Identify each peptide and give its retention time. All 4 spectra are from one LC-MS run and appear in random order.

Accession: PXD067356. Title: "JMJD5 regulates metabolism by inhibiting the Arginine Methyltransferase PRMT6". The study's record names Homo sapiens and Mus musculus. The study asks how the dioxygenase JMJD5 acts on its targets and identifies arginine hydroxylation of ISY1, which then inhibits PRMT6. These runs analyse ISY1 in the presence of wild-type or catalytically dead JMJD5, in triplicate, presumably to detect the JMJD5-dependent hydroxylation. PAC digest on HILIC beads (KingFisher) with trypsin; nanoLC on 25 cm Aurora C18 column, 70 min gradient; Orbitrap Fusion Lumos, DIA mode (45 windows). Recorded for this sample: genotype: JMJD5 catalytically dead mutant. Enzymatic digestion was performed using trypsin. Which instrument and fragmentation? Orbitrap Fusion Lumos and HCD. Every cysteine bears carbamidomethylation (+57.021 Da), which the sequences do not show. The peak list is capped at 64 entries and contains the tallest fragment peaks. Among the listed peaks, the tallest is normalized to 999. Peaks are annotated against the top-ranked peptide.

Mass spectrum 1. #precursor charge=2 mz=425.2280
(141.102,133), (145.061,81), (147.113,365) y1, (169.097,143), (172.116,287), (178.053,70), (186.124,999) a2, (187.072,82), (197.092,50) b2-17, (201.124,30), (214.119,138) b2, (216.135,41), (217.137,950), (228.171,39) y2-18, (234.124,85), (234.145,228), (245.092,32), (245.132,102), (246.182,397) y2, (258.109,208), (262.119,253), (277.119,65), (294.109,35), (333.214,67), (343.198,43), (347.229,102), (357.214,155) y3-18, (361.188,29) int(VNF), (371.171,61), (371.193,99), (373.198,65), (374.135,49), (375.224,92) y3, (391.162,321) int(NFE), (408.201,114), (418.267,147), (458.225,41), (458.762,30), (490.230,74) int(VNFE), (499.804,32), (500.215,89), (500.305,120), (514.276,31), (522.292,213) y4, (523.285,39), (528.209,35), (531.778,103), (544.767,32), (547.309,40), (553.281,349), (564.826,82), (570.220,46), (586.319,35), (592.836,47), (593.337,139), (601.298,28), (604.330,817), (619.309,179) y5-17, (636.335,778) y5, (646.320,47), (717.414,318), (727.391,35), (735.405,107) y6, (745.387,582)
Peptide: NVNFEVK
Confidence: 99%
Probable co-eluting peptide: MLGEALSK [z=2] - y2 234.15, b2 245.13, y3 347.23, y4 418.27, y5 547.31, y6 604.33, y7 717.41
Retention time: 26.1 min

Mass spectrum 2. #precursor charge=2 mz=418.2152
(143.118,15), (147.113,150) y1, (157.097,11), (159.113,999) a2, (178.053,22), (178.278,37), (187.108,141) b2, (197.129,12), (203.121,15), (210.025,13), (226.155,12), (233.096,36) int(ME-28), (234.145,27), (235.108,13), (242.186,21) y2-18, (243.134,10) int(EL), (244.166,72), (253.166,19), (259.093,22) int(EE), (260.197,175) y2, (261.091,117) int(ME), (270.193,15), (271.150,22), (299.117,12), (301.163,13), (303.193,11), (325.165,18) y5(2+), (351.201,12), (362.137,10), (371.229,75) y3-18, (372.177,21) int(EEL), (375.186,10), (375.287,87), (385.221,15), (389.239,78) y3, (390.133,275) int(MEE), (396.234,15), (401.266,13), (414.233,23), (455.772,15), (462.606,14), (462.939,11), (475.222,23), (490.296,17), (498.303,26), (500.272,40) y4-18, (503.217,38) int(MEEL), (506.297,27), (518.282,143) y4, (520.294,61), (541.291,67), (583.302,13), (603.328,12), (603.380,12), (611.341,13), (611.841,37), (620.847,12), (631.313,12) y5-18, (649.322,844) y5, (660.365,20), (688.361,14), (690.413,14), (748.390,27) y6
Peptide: SVMEELK
Confidence: 99%
Retention time: 26.3 min

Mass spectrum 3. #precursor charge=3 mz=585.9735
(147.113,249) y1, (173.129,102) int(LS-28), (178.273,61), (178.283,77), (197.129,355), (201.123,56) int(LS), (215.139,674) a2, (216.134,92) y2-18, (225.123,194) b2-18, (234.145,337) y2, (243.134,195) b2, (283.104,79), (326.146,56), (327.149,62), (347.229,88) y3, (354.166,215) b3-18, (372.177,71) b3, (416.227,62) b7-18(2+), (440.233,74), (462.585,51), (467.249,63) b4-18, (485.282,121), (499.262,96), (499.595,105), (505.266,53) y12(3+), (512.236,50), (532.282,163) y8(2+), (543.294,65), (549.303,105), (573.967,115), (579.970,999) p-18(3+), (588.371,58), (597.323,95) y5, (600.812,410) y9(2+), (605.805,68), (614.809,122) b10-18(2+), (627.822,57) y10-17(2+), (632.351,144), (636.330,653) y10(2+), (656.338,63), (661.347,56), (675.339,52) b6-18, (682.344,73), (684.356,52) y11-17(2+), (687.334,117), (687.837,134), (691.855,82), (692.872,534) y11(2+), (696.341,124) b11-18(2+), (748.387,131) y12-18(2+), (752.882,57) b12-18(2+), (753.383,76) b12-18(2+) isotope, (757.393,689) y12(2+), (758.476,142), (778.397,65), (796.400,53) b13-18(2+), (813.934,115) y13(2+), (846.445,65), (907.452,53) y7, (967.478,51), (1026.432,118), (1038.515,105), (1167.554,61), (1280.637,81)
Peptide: ELELAHRYFSYLSK
Confidence: 99%
Retention time: 39.5 min

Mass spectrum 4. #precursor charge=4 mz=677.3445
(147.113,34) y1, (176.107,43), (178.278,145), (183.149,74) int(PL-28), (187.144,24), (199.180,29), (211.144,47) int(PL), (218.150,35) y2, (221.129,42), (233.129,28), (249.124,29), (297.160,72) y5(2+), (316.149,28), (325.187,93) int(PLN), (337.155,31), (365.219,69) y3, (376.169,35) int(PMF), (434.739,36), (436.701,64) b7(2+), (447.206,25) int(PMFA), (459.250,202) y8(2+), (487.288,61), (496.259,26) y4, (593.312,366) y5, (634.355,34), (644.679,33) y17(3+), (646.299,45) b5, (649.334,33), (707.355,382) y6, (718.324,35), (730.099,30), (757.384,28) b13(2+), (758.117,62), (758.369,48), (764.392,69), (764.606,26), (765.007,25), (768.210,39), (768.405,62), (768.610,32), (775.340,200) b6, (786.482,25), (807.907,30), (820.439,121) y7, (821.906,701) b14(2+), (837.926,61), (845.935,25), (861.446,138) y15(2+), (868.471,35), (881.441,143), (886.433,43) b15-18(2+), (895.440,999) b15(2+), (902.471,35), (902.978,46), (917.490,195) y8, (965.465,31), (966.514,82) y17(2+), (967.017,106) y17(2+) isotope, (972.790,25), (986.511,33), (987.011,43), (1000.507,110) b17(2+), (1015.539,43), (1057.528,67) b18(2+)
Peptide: DCRLTEPLGMRIAEFPLNPMFAK
Confidence: 99%
Retention time: 52.0 min